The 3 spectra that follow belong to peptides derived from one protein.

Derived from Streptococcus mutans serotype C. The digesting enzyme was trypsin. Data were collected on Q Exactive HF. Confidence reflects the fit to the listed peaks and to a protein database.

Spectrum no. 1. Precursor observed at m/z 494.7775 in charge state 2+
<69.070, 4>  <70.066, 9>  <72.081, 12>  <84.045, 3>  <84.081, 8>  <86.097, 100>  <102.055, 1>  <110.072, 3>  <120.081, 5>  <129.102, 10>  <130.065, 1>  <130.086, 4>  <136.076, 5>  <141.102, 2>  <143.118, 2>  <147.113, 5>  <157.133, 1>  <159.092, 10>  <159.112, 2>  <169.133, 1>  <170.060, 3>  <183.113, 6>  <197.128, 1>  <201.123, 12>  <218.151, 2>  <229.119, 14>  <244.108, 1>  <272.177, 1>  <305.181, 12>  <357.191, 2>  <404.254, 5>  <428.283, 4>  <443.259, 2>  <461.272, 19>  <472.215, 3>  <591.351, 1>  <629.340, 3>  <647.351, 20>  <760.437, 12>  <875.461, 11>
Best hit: IDIWGVGTK
P(correct): 0.99
Labelled peaks:
  72.081 imm(V)
  84.081 imm(K-NH3)
  86.097 imm(L/I)
  129.102 y1-H2O
  130.086 y1-NH3
  147.113 y1
  159.092 imm(W)
  201.123 a2
  229.119 b2
  244.108 internal WG
  305.181 y3
  357.191 internal IWG
  404.254 y4
  443.259 y5-H2O
  461.272 y5
  629.340 y6-H2O
  647.351 y6
  760.437 y7
  875.461 y8

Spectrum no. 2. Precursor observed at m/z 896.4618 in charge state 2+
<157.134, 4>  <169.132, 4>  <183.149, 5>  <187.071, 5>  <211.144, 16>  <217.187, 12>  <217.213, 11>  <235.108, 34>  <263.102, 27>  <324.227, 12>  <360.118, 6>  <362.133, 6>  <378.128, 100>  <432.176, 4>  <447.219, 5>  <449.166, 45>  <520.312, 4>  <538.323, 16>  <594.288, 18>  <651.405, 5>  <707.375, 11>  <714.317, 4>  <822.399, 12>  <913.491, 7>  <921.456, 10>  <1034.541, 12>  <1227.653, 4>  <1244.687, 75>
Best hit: DFDAVPLLVDIFDQGK
P(correct): 0.99
Labelled peaks:
  183.149 internal PL-CO
  187.071 internal DA
  211.144 internal PL
  235.108 a2
  263.102 b2
  324.227 internal PLL
  360.118 b3-H2O
  378.128 b3
  447.219 y4
  449.166 b4
  538.323 internal PLLVD
  594.288 y5
  651.405 internal PLLVDI
  707.375 y6
  822.399 y7
  921.456 y8
  1034.541 y9
  1227.653 y11-NH3
  1244.687 y11

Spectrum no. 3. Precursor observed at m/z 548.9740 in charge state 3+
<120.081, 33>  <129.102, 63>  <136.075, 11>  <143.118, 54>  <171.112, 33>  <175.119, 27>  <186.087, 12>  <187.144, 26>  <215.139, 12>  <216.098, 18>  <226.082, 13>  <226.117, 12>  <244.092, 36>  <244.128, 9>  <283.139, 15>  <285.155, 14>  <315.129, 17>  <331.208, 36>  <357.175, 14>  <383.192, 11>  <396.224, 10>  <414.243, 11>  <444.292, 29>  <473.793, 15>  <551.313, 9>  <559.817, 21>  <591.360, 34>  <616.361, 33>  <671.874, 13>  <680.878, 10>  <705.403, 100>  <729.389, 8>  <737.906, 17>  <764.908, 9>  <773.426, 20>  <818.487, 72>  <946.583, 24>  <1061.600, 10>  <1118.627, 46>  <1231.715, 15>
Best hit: VANELGDKINFLGVR
P(correct): 0.99
Labelled peaks:
  120.081 imm(F)
  143.118 a2
  171.112 b2
  175.119 y1
  186.087 internal AN
  216.098 internal NE-CO
  226.082 internal NE-H2O
  244.092 internal NE
  244.128 internal DK
  285.155 b3
  315.129 internal ANE
  331.208 y3
  357.175 internal NEL
  444.292 y4
  473.793 y8^2
  559.817 y10^2
  591.360 y5
  616.361 y11^2
  671.874 y12-H2O^2
  680.878 y12^2
  705.403 y6
  729.389 y13-NH3^2
  737.906 y13^2
  764.908 y14-NH3^2
  773.426 y14^2
  818.487 y7
  946.583 y8
  1061.600 y9
  1118.627 y10
  1231.715 y11

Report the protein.
Nicotinate phosphoribosyltransferase (IGS65_005590, A0AAX1K0Z5).

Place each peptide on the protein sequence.
VANELGDKINFLGVR (244-258), IDIWGVGTK (306-314), DFDAVPLLVDIFDQGK (406-421).

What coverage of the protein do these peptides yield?
The covered part amounts to 40 of 486 residues (8%).